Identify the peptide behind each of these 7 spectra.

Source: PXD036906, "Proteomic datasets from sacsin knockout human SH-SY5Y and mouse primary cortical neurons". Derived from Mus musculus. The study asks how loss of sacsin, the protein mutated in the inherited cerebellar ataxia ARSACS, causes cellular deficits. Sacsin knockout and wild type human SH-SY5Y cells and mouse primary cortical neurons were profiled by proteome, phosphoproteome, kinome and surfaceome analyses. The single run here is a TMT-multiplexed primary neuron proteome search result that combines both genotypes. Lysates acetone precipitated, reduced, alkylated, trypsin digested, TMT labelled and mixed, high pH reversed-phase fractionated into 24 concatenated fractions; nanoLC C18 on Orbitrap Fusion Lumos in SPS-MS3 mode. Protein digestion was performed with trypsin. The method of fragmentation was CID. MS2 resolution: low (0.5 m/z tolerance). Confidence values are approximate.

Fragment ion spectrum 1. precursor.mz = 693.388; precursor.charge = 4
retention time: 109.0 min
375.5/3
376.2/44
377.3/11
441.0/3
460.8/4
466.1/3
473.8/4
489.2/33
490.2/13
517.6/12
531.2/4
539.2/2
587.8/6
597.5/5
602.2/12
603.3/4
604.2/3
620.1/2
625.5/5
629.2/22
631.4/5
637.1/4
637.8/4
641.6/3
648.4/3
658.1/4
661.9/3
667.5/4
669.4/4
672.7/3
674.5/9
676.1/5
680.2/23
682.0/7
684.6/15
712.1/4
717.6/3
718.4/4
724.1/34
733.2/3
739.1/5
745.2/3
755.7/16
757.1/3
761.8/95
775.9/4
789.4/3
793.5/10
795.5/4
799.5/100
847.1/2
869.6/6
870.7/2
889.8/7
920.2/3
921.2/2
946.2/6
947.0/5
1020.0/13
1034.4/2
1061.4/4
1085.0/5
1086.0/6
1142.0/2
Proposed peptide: [+229.1629]-TPTVEYIC[+57.0215]TQQNILFMLLK[+229.1629] (90%)
Chemical formula: C121[13C]8H210N26[15N]2O34S2; Backbone bonds with an ion: 6 of 18
Ion assignments:
375.5/3 [?]
376.2/44 [y1]
377.3/11 [y1 isotope]
441.0/3 [?]
460.8/4 [?]
466.1/3 [?]
473.8/4 [?]
489.2/33 [y2]
490.2/13 [y2 isotope]
517.6/12 [?]
531.2/4 [?]
539.2/2 [?]
587.8/6 [?]
597.5/5 [?]
602.2/12 [y3]
603.3/4 [y3 isotope]
604.2/3 [?]
620.1/2 [?]
625.5/5 [?]
629.2/22 [?]
631.4/5 [?]
637.1/4 [?]
637.8/4 [?]
641.6/3 [?]
648.4/3 [?]
658.1/4 [?]
661.9/3 [?]
667.5/4 [?]
669.4/4 [?]
672.7/3 [?]
674.5/9 [?]
676.1/5 [?]
680.2/23 [?]
682.0/7 [?]
684.6/15 [?]
712.1/4 [?]
717.6/3 [?]
718.4/4 [?]
724.1/34 [?]
733.2/3 [?]
739.1/5 [?]
745.2/3 [?]
755.7/16 [?]
757.1/3 [?]
761.8/95 [?]
775.9/4 [?]
789.4/3 [y11 2+]
793.5/10 [?]
795.5/4 [?]
799.5/100 [?]
847.1/2 [?]
869.6/6 [y12 2+]
870.7/2 [?]
889.8/7 [?]
920.2/3 [?]
921.2/2 [?]
946.2/6 [?]
947.0/5 [?]
1020.0/13 [b15 2+]
1034.4/2 [?]
1061.4/4 [?]
1085.0/5 [?]
1086.0/6 [?]
1142.0/2 [?]

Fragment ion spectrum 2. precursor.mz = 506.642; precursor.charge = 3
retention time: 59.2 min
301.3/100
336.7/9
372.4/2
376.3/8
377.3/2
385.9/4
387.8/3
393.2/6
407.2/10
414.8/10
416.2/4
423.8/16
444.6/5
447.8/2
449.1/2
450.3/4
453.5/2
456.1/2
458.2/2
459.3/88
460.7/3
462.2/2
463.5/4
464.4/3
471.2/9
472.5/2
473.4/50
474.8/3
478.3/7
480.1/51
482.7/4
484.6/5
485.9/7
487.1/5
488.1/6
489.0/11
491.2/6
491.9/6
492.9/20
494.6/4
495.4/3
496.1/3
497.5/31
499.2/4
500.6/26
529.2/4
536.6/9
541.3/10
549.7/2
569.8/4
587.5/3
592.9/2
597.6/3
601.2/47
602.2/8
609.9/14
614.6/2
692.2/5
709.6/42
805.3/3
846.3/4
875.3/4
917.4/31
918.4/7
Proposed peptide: [+229.1629]-ISFPTAAPQK[+229.1629] (95%)
Chemical formula: C65[13C]8H118N14[15N]2O18; Backbone bonds with an ion: 4 of 9
Ion assignments:
301.3/100 [y3 2+]
336.7/9 [y4 2+]
372.4/2 [?]
376.3/8 [y1]
377.3/2 [y1 isotope]
385.9/4 [?]
387.8/3 [?]
393.2/6 [?]
407.2/10 [?]
414.8/10 [b6-H2O 2+]
416.2/4 [?]
423.8/16 [b6 2+]
444.6/5 [?]
447.8/2 [?]
449.1/2 [?]
450.3/4 [?]
453.5/2 [?]
456.1/2 [?]
458.2/2 [?]
459.3/88 [b7 2+]
460.7/3 [?]
462.2/2 [?]
463.5/4 [?]
464.4/3 [?]
471.2/9 [y7 2+]
472.5/2 [?]
473.4/50 [?]
474.8/3 [?]
478.3/7 [?]
480.1/51 [?]
482.7/4 [?]
484.6/5 [?]
485.9/7 [?]
487.1/5 [?]
488.1/6 [?]
489.0/11 [?]
491.2/6 [?]
491.9/6 [?]
492.9/20 [?]
494.6/4 [?]
495.4/3 [?]
496.1/3 [?]
497.5/31 [?]
499.2/4 [?]
500.6/26 [prec-H2O 3+]
529.2/4 [?]
536.6/9 [?]
541.3/10 [?]
549.7/2 [?]
569.8/4 [?]
587.5/3 [?]
592.9/2 [?]
597.6/3 [?]
601.2/47 [y3]
602.2/8 [y3 isotope]
609.9/14 [?]
614.6/2 [?]
692.2/5 [?]
709.6/42 [?]
805.3/3 [?]
846.3/4 [b6]
875.3/4 [?]
917.4/31 [b7]
918.4/7 [b7 isotope]

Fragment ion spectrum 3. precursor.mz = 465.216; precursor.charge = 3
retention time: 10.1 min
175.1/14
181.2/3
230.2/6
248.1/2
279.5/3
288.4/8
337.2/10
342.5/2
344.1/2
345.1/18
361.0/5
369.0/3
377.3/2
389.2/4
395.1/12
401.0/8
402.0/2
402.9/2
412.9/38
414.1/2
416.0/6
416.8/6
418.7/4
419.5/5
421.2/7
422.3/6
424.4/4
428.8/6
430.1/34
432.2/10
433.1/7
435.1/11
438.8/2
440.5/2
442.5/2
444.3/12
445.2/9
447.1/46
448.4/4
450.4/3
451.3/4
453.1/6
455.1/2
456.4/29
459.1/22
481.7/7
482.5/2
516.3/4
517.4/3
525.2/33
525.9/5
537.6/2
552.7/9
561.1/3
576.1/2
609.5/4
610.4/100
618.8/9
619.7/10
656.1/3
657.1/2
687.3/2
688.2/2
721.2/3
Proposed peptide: [+229.1629]-DGRDC[+57.0215]EAADR (99%)
Chemical formula: C50[13C]4H89N18[15N]O22S; Backbone bonds with an ion: 5 of 9
Ion assignments:
175.1/14 [y1]
181.2/3 [?]
230.2/6 [?]
248.1/2 [?]
279.5/3 [?]
288.4/8 [?]
337.2/10 [b4 2+]
342.5/2 [?]
344.1/2 [?]
345.1/18 [b1]
361.0/5 [?]
369.0/3 [?]
377.3/2 [?]
389.2/4 [?]
395.1/12 [?]
401.0/8 [?]
402.0/2 [?]
402.9/2 [?]
412.9/38 [?]
414.1/2 [?]
416.0/6 [?]
416.8/6 [?]
418.7/4 [?]
419.5/5 [?]
421.2/7 [?]
422.3/6 [?]
424.4/4 [?]
428.8/6 [?]
430.1/34 [?]
432.2/10 [y4]
433.1/7 [?]
435.1/11 [?]
438.8/2 [?]
440.5/2 [?]
442.5/2 [?]
444.3/12 [?]
445.2/9 [?]
447.1/46 [?]
448.4/4 [?]
450.4/3 [?]
451.3/4 [?]
453.1/6 [?]
455.1/2 [?]
456.4/29 [?]
459.1/22 [prec-H2O 3+]
481.7/7 [?]
482.5/2 [?]
516.3/4 [?]
517.4/3 [?]
525.2/33 [y9 2+]
525.9/5 [?]
537.6/2 [?]
552.7/9 [b8 2+]
561.1/3 [?]
576.1/2 [?]
609.5/4 [?]
610.4/100 [b9 2+]
618.8/9 [?]
619.7/10 [?]
656.1/3 [?]
657.1/2 [?]
687.3/2 [?]
688.2/2 [?]
721.2/3 [y6]

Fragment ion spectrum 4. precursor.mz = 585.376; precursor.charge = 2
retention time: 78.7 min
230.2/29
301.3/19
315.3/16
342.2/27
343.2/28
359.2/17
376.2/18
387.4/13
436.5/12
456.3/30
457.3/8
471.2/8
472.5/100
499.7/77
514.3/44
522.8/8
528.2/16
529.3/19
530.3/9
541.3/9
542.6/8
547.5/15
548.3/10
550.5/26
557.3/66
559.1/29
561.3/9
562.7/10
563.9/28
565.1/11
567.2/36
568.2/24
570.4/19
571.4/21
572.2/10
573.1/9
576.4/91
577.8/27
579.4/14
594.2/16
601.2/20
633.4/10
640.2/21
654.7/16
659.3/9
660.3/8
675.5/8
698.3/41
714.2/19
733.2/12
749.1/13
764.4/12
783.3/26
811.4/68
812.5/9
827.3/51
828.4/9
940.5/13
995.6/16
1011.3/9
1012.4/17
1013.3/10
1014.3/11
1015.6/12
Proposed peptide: [+229.1629]-ILELLPSR (90%)
Chemical formula: C51[13C]4H97N12[15N]O14; Backbone bonds with an ion: 5 of 7
Ion assignments:
230.2/29 [?]
301.3/19 [?]
315.3/16 [?]
342.2/27 [?]
343.2/28 [b1]
359.2/17 [y3]
376.2/18 [?]
387.4/13 [?]
436.5/12 [?]
456.3/30 [b2]
457.3/8 [b2 isotope]
471.2/8 [?]
472.5/100 [y4]
499.7/77 [?]
514.3/44 [?]
522.8/8 [?]
528.2/16 [?]
529.3/19 [?]
530.3/9 [?]
541.3/9 [?]
542.6/8 [?]
547.5/15 [?]
548.3/10 [?]
550.5/26 [?]
557.3/66 [a3]
559.1/29 [?]
561.3/9 [?]
562.7/10 [?]
563.9/28 [?]
565.1/11 [?]
567.2/36 [b3-H2O]
568.2/24 [?]
570.4/19 [?]
571.4/21 [?]
572.2/10 [?]
573.1/9 [?]
576.4/91 [prec-H2O 2+]
577.8/27 [?]
579.4/14 [?]
594.2/16 [?]
601.2/20 [?]
633.4/10 [?]
640.2/21 [?]
654.7/16 [?]
659.3/9 [?]
660.3/8 [?]
675.5/8 [?]
698.3/41 [b4]
714.2/19 [y6]
733.2/12 [?]
749.1/13 [?]
764.4/12 [?]
783.3/26 [?]
811.4/68 [b5]
812.5/9 [b5 isotope]
827.3/51 [y7]
828.4/9 [y7 isotope]
940.5/13 [?]
995.6/16 [b7]
1011.3/9 [?]
1012.4/17 [?]
1013.3/10 [?]
1014.3/11 [?]
1015.6/12 [?]

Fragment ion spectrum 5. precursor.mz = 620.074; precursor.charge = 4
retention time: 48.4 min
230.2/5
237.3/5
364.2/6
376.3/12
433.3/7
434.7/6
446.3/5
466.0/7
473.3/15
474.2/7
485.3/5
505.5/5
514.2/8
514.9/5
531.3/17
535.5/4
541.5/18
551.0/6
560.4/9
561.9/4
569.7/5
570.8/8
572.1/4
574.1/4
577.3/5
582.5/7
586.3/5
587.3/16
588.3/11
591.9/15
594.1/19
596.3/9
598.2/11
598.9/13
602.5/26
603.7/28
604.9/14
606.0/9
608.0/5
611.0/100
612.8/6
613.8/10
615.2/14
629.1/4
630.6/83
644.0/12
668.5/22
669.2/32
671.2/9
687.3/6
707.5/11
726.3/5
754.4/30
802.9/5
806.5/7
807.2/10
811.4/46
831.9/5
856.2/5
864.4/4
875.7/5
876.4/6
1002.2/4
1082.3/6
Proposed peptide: [+229.1629]-TPSDPENGLVHVHTGIQFGSR (99%)
Chemical formula: C105[13C]4H170N31[15N]O34; Backbone bonds with an ion: 7 of 20
Ion assignments:
230.2/5 [?]
237.3/5 [?]
364.2/6 [?]
376.3/12 [?]
433.3/7 [?]
434.7/6 [?]
446.3/5 [?]
466.0/7 [?]
473.3/15 [?]
474.2/7 [?]
485.3/5 [?]
505.5/5 [?]
514.2/8 [?]
514.9/5 [?]
531.3/17 [?]
535.5/4 [?]
541.5/18 [y15 3+]
551.0/6 [?]
560.4/9 [?]
561.9/4 [?]
569.7/5 [?]
570.8/8 [?]
572.1/4 [?]
574.1/4 [?]
577.3/5 [?]
582.5/7 [?]
586.3/5 [?]
587.3/16 [?]
588.3/11 [?]
591.9/15 [?]
594.1/19 [?]
596.3/9 [?]
598.2/11 [?]
598.9/13 [?]
602.5/26 [a4]
603.7/28 [?]
604.9/14 [?]
606.0/9 [?]
608.0/5 [?]
611.0/100 [y11-H2O 2+ or y17-H2O 3+]
612.8/6 [?]
613.8/10 [?]
615.2/14 [?]
629.1/4 [?]
630.6/83 [b4]
644.0/12 [?]
668.5/22 [?]
669.2/32 [y12 2+]
671.2/9 [?]
687.3/6 [?]
707.5/11 [y6]
726.3/5 [y13 2+]
754.4/30 [y14 2+]
802.9/5 [?]
806.5/7 [?]
807.2/10 [b13 2+]
811.4/46 [y15 2+]
831.9/5 [?]
856.2/5 [?]
864.4/4 [?]
875.7/5 [?]
876.4/6 [?]
1002.2/4 [?]
1082.3/6 [?]

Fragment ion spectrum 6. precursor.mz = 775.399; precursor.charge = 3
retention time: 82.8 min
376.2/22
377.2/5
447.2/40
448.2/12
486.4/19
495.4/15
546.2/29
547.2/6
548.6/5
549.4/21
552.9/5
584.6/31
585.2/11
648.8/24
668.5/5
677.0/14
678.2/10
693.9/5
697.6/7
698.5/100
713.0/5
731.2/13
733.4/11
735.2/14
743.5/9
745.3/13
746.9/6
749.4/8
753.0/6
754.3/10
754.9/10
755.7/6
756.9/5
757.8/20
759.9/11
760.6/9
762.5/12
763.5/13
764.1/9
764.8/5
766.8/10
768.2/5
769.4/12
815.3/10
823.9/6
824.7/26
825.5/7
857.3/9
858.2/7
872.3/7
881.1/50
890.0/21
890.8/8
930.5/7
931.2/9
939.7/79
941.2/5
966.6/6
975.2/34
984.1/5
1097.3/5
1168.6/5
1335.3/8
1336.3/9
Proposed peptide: [+229.1629]-LDQLDGSFDDPNTMVAK[+229.1629] (90%)
Chemical formula: C95[13C]8H164N22[15N]2O34S; Backbone bonds with an ion: 6 of 16
Ion assignments:
376.2/22 [y1]
377.2/5 [y1 isotope]
447.2/40 [y2]
448.2/12 [y2 isotope]
486.4/19 [?]
495.4/15 [y7 2+]
546.2/29 [y3]
547.2/6 [y3 isotope]
548.6/5 [?]
549.4/21 [?]
552.9/5 [y8 2+]
584.6/31 [?]
585.2/11 [?]
648.8/24 [?]
668.5/5 [b10 2+]
677.0/14 [?]
678.2/10 [?]
693.9/5 [?]
697.6/7 [?]
698.5/100 [?]
713.0/5 [?]
731.2/13 [?]
733.4/11 [?]
735.2/14 [?]
743.5/9 [?]
745.3/13 [?]
746.9/6 [y12-H2O 2+]
749.4/8 [?]
753.0/6 [?]
754.3/10 [?]
754.9/10 [?]
755.7/6 [?]
756.9/5 [?]
757.8/20 [?]
759.9/11 [?]
760.6/9 [?]
762.5/12 [?]
763.5/13 [?]
764.1/9 [?]
764.8/5 [b12-H2O 2+]
766.8/10 [?]
768.2/5 [?]
769.4/12 [prec-H2O 3+]
815.3/10 [b13-H2O 2+]
823.9/6 [?]
824.7/26 [b13 2+]
825.5/7 [?]
857.3/9 [?]
858.2/7 [?]
872.3/7 [?]
881.1/50 [b14-H2O 2+]
890.0/21 [b14 2+]
890.8/8 [?]
930.5/7 [?]
931.2/9 [?]
939.7/79 [b15 2+]
941.2/5 [?]
966.6/6 [?]
975.2/34 [b16 2+]
984.1/5 [?]
1097.3/5 [?]
1168.6/5 [?]
1335.3/8 [?]
1336.3/9 [?]

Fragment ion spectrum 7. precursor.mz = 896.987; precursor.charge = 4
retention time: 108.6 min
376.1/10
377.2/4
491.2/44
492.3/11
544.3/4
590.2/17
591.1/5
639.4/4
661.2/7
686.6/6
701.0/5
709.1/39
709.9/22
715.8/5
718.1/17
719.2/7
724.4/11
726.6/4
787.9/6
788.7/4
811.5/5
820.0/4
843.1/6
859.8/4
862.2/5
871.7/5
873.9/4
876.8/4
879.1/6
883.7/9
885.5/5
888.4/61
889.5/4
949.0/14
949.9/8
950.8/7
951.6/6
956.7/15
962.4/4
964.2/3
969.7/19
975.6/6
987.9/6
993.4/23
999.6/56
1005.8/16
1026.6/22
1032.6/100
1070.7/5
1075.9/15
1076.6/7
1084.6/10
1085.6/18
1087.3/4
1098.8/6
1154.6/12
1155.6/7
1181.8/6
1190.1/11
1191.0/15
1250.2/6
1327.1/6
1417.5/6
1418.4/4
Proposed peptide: [+229.1629]-TLDQVSDVDNTPGLLVLQGLAC[+57.0215]LNTGAVDK[+229.1629] (90%)
Chemical formula: C149[13C]8H264N38[15N]2O52S; Backbone bonds with an ion: 12 of 29
Ion assignments:
376.1/10 [y1]
377.2/4 [?]
491.2/44 [y2]
492.3/11 [y2 isotope]
544.3/4 [?]
590.2/17 [y3]
591.1/5 [y3 isotope]
639.4/4 [y10 2+]
661.2/7 [y4]
686.6/6 [?]
701.0/5 [?]
709.1/39 [b11 2+]
709.9/22 [?]
715.8/5 [?]
718.1/17 [y5]
719.2/7 [y5 isotope]
724.4/11 [y12 2+]
726.6/4 [?]
787.9/6 [?]
788.7/4 [?]
811.5/5 [?]
820.0/4 [?]
843.1/6 [?]
859.8/4 [?]
862.2/5 [?]
871.7/5 [?]
873.9/4 [?]
876.8/4 [?]
879.1/6 [?]
883.7/9 [?]
885.5/5 [?]
888.4/61 [?]
889.5/4 [?]
949.0/14 [b16 2+]
949.9/8 [?]
950.8/7 [?]
951.6/6 [?]
956.7/15 [?]
962.4/4 [?]
964.2/3 [?]
969.7/19 [?]
975.6/6 [?]
987.9/6 [?]
993.4/23 [?]
999.6/56 [?]
1005.8/16 [b17 2+]
1026.6/22 [?]
1032.6/100 [?]
1070.7/5 [?]
1075.9/15 [?]
1076.6/7 [?]
1084.6/10 [y19 2+]
1085.6/18 [?]
1087.3/4 [b8]
1098.8/6 [?]
1154.6/12 [b20 2+]
1155.6/7 [?]
1181.8/6 [?]
1190.1/11 [b21 2+]
1191.0/15 [?]
1250.2/6 [?]
1327.1/6 [?]
1417.5/6 [b11]
1418.4/4 [b11 isotope]